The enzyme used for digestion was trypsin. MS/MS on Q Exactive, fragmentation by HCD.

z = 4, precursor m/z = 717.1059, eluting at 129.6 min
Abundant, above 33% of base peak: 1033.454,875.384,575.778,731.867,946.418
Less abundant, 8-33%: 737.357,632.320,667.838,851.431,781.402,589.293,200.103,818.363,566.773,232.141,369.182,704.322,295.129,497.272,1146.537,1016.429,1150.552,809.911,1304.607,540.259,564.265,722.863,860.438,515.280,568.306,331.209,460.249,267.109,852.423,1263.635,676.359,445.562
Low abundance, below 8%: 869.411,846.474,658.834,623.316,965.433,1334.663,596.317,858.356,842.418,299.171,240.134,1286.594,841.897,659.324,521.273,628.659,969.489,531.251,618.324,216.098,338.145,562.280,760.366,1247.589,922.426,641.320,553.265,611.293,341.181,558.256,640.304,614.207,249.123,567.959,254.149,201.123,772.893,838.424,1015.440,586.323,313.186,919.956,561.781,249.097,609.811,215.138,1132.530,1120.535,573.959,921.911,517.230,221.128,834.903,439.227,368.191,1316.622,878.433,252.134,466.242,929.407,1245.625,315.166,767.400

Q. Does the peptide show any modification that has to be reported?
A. No, none.

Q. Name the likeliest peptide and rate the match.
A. {"EHAKPISDSNAIAQVGTISAGNDEEVGR": 0.99}

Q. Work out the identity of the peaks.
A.
1033.454 y10+
875.384 y8+
575.778 b11++
731.867 b14++
946.418 y9+
632.320 b12++
667.838 b13++
851.431 b17-H2O++
781.402 b15++
589.293 y5+
200.103 int AQ
818.363 y7+
566.773 b11-H2O++
232.141 y2+
704.322 y6+
1146.537 y11+
1016.429 y10-NH3+
1150.552 b11+
809.911 b16++
1304.607 y13+
540.259 b10++
722.863 b14-H2O++
860.438 b17++
331.209 y3+
460.249 y4+
267.109 b2+
1263.635 b12+
445.562 b13+++
658.834 b13-H2O++
623.316 b12-H2O++
1334.663 b13+
858.356 y8-NH3+
299.171 int NAI
1286.594 y13-H2O+
659.324 b13-NH3++
521.273 b15+++
531.251 b10-H2O++
216.098 int SAG
338.145 b3+
1247.589 y12+
201.123 int IS
772.893 b15-NH3++
1015.440 y10-H2O+
313.186 int IAQ
249.097 b2-H2O+
215.138 int TI
1132.530 b11-H2O+
573.959 b17+++
517.230 y10++
878.433 b8+
466.242 b4+
1245.625 b12-H2O+

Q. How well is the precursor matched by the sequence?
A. Taking 717.1048 as the calculated m/z, the error equals +1.6 ppm.

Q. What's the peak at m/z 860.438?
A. It is b17++ at m/z 860.438: the first 17 residues (EHAKPISDSNAIAQVGT), charge 2+.